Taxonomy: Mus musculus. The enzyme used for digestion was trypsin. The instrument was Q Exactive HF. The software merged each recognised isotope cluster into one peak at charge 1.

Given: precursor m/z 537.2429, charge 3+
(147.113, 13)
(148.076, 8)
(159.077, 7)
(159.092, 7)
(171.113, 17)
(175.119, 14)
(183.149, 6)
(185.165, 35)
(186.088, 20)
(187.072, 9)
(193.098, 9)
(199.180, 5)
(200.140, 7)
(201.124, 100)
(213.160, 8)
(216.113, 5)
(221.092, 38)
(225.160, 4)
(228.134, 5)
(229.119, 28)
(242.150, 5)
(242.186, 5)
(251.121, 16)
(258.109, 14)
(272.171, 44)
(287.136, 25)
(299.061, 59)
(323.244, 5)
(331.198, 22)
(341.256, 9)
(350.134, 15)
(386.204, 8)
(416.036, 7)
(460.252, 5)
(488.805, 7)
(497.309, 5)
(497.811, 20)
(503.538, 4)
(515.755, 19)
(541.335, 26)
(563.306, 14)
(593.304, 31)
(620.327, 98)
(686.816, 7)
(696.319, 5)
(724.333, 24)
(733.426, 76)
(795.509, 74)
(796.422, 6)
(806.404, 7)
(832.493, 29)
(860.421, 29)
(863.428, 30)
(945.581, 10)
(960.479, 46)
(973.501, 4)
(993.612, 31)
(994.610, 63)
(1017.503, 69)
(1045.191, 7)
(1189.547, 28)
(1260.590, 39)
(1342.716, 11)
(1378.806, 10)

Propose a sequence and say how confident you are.
YGEAGDGPGWGGPHPR
Probability correct: 99%

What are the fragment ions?
y6 = 620.33, y10 = 1017.50, y9 = 960.48, y2 = 272.17, y13 = 1260.59, b2 = 221.09, y8 = 863.43, y12 = 1189.55, b3 = 350.13, y1 = 175.12, y5 = 563.31, int(GEA) = 258.11, a2 = 193.10, y7 = 806.40, imm(W) = 159.09

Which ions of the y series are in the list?
y1, y2, y5, y6, y7, y8, y9, y10, y12 and y13.

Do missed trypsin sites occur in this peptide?
Count: 0.